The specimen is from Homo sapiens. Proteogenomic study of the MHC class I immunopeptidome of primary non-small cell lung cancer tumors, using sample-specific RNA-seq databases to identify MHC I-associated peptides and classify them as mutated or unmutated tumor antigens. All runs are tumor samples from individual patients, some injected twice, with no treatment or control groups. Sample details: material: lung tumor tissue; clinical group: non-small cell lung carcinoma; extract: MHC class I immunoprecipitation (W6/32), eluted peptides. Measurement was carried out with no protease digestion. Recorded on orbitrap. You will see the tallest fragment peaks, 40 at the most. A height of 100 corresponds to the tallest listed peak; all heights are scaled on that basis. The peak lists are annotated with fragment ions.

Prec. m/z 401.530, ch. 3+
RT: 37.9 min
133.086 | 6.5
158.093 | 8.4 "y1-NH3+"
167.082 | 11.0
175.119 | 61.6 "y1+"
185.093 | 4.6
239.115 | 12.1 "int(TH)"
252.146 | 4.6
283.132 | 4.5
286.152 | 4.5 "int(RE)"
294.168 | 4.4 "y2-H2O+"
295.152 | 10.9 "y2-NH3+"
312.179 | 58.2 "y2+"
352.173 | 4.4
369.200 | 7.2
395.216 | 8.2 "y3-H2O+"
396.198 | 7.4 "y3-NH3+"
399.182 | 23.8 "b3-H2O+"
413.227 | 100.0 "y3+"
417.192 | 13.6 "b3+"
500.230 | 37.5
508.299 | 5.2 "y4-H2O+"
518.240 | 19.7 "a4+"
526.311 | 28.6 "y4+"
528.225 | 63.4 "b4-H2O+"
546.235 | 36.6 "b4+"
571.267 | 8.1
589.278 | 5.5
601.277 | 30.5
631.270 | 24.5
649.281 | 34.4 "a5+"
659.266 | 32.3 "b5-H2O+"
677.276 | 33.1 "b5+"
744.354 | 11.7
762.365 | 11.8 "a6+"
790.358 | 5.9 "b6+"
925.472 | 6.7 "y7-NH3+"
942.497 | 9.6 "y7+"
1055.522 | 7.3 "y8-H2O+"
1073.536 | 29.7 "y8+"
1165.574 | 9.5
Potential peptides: {"EMREMLTHR": "99%"}
Chemical formula: C48H83N17O15S2
Calculated monoisotopic mass: 1201.5696 Da
Bonds covered: 8 of 8
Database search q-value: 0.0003
Taxon: Homo sapiens
Neutral mass: 1201.568 Da